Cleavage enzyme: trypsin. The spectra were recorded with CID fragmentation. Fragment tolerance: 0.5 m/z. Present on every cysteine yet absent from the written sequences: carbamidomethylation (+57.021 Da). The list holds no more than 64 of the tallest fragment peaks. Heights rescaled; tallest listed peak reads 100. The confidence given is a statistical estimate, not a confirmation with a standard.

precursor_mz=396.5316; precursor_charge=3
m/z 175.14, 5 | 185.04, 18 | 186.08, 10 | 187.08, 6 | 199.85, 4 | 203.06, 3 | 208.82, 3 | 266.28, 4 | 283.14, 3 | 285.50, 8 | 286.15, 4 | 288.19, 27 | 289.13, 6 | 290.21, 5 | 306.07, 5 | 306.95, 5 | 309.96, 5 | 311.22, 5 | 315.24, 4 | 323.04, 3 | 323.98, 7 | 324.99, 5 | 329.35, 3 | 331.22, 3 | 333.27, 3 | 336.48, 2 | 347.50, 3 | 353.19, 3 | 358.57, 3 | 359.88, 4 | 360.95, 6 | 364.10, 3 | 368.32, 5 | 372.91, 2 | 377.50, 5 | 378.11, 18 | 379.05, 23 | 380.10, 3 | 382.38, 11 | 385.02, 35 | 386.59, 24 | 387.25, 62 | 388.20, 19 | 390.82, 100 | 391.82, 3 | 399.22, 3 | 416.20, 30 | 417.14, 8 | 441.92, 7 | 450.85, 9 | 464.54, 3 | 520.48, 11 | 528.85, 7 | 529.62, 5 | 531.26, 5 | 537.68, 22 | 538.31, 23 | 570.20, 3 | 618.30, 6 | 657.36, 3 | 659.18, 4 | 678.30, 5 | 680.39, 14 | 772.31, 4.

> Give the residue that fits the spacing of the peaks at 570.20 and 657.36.
The step is 87.16; serine (S) has residue mass 87.03 and matches it.

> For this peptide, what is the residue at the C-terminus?
The residue is arginine (R).

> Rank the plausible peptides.
IFHGDSDQLR
Chance of being right: 99%

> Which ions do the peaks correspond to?
390.82 parent-H2O+++ | 416.20 y3+ | 288.19 y2+ | 386.59 b7++ or y7-H2O++ | 537.68 y9++ | 450.85 b8++ | 417.14 y3+ isotope | 285.50 b5++ | 618.30 y5+ | 175.14 y1+ | 531.26 y4+ | 772.31 b7+ | 570.20 b5+ | 657.36 b6+